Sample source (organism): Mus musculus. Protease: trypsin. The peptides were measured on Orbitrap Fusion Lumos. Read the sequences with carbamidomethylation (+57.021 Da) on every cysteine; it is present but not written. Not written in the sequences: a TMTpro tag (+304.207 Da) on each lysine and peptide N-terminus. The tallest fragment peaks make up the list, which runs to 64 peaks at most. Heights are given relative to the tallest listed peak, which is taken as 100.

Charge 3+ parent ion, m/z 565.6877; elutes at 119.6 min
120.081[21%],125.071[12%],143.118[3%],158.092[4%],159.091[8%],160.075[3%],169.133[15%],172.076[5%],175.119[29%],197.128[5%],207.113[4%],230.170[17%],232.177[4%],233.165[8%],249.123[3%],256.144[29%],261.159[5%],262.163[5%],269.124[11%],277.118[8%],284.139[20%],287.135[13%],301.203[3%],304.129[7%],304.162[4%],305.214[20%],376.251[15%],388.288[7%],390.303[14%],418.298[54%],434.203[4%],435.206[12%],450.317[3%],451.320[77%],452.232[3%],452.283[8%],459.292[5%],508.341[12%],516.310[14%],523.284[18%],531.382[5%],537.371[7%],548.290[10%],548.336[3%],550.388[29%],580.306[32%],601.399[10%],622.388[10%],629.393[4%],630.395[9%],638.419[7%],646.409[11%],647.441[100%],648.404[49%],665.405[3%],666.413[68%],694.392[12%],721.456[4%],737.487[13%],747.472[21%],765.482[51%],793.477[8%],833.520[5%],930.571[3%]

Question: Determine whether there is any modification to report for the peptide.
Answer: No.

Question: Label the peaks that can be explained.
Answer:
- 647.441: y_3
- 451.320: y_1
- 666.413: b_3
- 418.298: b_1
- 765.482: b_4
- 648.404: b_3-H2O
- 256.144: internal PW-CO
- 550.388: y_2
- 747.472: b_4-H2O
- 120.081: immonium F
- 284.139: internal PW
- 305.214: tag ion
- 169.133: internal VP-CO
- 390.303: a_1
- 737.487: a_4
- 159.091: immonium W
- 537.371: a_2
- 638.419: a_3
- 833.520: y_4
- 197.128: internal VP
- 930.571: y_5
- 249.123: internal FT

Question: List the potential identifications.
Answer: LFTVPWPVK
How sure: very strong
Close rivals: none in contention